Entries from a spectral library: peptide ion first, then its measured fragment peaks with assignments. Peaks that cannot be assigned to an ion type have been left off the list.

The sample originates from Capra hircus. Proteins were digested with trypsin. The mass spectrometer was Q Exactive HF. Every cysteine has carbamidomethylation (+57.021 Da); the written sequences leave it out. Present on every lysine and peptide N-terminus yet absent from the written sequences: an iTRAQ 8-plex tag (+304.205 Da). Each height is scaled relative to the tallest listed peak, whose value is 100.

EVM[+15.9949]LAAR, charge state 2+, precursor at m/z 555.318
BEGIN PEAKS
112.087 | 11 immonium R-NH3
158.093 | 16 y1-NH3
175.119 | 56 y1
229.129 | 10 y2-NH3
305.210 | 14 whole tag
406.258 | 9 a1
430.277 | 7 y4
434.252 | 49 b1
505.323 | 24 a2
523.317 | 100 prec-CH4SO++
533.318 | 22 b2
612.382 | 33 y6-CH4SO
616.356 | 21 b3-CH4SO
680.356 | 14 b3
800.483 | 8 b5-CH4SO
END PEAKS
Reliability: fairly confident, 95%

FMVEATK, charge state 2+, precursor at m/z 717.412
BEGIN PEAKS
102.055 | 4 immonium E
104.053 | 8 immonium M
305.209 | 33 whole tag
424.284 | 26 a1
451.315 | 33 y1
452.278 | 100 b1
552.367 | 19 y2
555.322 | 20 a2
583.318 | 62 b2
623.400 | 16 y3
654.393 | 13 a3
682.389 | 29 b3
734.431 | 6 y4-H2O
752.439 | 15 y4
783.436 | 5 a4
811.429 | 33 b4
851.514 | 8 y5
882.471 | 14 b5
982.549 | 13 y6
983.519 | 4 b6
END PEAKS
Reliability: confident, 99%